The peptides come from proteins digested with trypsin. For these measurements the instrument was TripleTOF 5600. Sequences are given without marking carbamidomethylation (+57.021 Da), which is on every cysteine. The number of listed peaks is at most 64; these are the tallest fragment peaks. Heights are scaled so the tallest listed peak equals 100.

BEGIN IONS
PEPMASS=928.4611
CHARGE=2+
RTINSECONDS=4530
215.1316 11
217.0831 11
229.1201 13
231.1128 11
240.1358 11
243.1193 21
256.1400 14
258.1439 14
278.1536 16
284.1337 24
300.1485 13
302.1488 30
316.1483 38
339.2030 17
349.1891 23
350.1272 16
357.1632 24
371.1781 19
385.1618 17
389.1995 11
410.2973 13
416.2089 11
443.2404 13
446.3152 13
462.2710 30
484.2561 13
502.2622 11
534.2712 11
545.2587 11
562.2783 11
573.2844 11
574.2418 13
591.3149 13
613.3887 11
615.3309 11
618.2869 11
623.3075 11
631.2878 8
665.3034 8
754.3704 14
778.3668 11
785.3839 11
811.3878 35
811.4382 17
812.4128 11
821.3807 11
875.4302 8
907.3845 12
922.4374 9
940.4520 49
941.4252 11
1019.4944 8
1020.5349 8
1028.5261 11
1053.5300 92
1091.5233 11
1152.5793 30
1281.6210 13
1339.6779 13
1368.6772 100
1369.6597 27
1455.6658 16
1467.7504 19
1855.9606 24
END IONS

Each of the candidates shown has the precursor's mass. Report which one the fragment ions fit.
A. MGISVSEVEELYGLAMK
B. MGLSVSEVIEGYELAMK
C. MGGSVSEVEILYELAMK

B (MGLSVSEVIEGYELAMK). The counts of b and y ions that match are 9 for A, 13 for B and 5 for C.

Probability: 99%
Matched peaks:
- 1368.6772: y_12+
- 1053.5300: y_9+
- 940.4520: y_8+
- 316.1483: internal-VSE
- 811.3878: y_7+
- 462.2710: y_4+
- 1152.5793: y_10+
- 302.1488: b_3+
- 349.1891: y_3+
- 371.1781: b_4-H2O+
- 1467.7504: y_13+
- 278.1536: y_2+
- 754.3704: y_6+
- 258.1439: internal-GLS
- 591.3149: y_5+
- 1281.6210: y_11+
- 240.1358: internal-GLS-H2O
- 217.0831: internal-SE
- 785.3839: b_8-H2O+
- 922.4374: y_8-H2O+